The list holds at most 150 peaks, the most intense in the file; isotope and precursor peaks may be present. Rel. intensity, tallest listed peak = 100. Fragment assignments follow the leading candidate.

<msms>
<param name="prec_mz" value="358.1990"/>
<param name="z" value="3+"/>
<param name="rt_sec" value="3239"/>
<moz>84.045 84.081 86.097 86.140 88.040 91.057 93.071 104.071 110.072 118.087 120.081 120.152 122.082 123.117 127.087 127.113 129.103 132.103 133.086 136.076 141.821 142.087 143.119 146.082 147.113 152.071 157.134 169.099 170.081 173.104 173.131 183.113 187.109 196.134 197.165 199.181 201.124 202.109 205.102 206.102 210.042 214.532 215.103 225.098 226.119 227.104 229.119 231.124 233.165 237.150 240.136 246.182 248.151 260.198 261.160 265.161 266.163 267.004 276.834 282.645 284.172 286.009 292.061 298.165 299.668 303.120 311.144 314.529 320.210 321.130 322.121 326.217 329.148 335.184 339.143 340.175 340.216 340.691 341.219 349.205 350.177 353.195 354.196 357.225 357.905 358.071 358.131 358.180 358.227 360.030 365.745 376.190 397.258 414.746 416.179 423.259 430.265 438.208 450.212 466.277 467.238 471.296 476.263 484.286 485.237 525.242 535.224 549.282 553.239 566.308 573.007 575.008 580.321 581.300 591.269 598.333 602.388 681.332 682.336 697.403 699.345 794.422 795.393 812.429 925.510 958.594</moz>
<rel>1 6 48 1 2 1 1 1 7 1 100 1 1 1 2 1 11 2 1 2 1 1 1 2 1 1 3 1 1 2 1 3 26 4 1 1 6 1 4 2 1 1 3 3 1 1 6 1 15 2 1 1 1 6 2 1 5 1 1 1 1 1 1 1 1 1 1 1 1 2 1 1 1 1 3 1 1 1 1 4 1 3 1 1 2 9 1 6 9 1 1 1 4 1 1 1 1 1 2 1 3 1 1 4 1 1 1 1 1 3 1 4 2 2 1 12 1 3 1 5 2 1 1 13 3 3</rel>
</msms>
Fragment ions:
132.103 y1 +I
260.198 y2 +K
397.258 y3 +H
484.286 y4 +S
598.333 y5 +N
299.668 y5²⁺
697.403 y6 +V
349.205 y6²⁺
812.429 y7 +D
925.510 y8 +L
261.160 b2 +FL
376.190 b3 +D
466.277 y4-H2O
580.321 y5-H2O
340.691 y6-NH3²⁺
794.422 y7-H2O
233.165 a2
187.109 internal-DV-CO
201.124 internal-LD-CO
215.103 internal-DV
225.098 internal-SH
229.119 internal-LD
266.163 internal-HK
321.130 internal-NSH-H2O
329.148 internal-DVN
335.184 internal-SHK-H2O
339.143 internal-NSH
353.195 internal-SHK
416.179 internal-DVNS
438.208 internal-VNSH
467.238 internal-NSHK
84.081 Imm-K-NH3
86.097 Imm-L/I
88.040 Imm-D
110.072 Imm-H
120.081 Imm-F
354.196 internal-SHK+i
Best match: FLDVNSHKI
Certainty: confident, 99%
Modified residues: none
Chemical formula: C49H77N13O14
Matched intensity: 69%
Cleavages seen: 8 of 8

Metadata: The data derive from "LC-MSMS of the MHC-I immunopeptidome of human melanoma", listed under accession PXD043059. Sample species: Homo sapiens. Tissue or cell lysis in CHAPS buffer, MHC I immunoprecipitation with W6/32 antibody beads, acid elution, C18 stage-tip peptide isolation; nanoLC-MS/MS on Orbitrap (Q Exactive HF / HF-X), positive mode, data-dependent acquisition. Sample conditions: extract: MHC class I immunoprecipitated peptides. Enzyme: none (no digestion step).